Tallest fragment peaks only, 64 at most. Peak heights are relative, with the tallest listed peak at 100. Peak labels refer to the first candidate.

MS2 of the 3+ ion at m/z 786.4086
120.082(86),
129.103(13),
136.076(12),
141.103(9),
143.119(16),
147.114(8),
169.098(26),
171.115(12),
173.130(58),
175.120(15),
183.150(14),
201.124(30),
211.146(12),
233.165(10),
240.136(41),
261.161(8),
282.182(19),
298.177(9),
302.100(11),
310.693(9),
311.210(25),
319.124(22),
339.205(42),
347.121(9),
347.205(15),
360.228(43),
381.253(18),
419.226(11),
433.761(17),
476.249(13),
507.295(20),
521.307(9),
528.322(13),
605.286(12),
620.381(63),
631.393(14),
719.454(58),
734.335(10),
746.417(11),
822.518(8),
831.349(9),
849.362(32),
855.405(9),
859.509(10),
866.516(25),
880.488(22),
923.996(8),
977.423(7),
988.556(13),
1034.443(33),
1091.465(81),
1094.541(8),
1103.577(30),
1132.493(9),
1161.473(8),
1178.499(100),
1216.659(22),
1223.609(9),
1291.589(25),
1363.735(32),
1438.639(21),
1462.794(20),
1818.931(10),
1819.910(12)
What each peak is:
- 175.120: y1 +R
- 347.205: y3 +AT
- 476.249: y4 +E
- 605.286: y5 +E
- 734.335: y6 +E
- 849.362: y7 +S(+27.99)
- 977.423: y8 +Q
- 1034.443: y9 +G
- 1091.465: y10 +G
- 1178.499: y11 +S
- 1291.589: y12 +L
- 1438.639: y13 +F
- 201.124: b2 +TV
- 298.177: b3 +P
- 831.349: y7-H2O
- 1161.473: y11-NH3
- 521.307: b6-H2O
- 173.130: a2
- 141.103: internal-PA-CO
- 143.119: internal-AV-CO
- 169.098: internal-PA
- 171.115: internal-AV
- 233.165: internal-FL-CO
- 240.136: internal-PAA
- 261.161: internal-FL
- 282.182: internal-PAI
- 339.205: internal-VPAA
- 360.228: internal-IVF
- 381.253: internal-VPAI
- 507.295: internal-PAAVPA
- 528.322: internal-PAIVF
- 120.082: imm(F)
Sequence: TVPAAVPAIVFLSGGQS(+27.99)EEEATR (strong, 90%)
PTMs: formylation on S17
Mass error: +5.5 ppm
Matched intensity: 60%
Cleavages seen: 14 of 22
Order taken from the database: T1-V2, A4-V10, A21-T22

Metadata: Sample origin: Arabidopsis thaliana. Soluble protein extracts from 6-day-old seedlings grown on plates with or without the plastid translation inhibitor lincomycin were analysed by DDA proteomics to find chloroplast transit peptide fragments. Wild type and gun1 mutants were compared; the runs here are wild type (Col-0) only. The sample: strain: Col-0; genotype: wild type; material: seedlings (cotyledons); treatment: lincomycin; time: 6 days after sowing; extract: soluble protein fraction. Protease: trypsin. Tandem mass spectra were obtained on Q Exactive.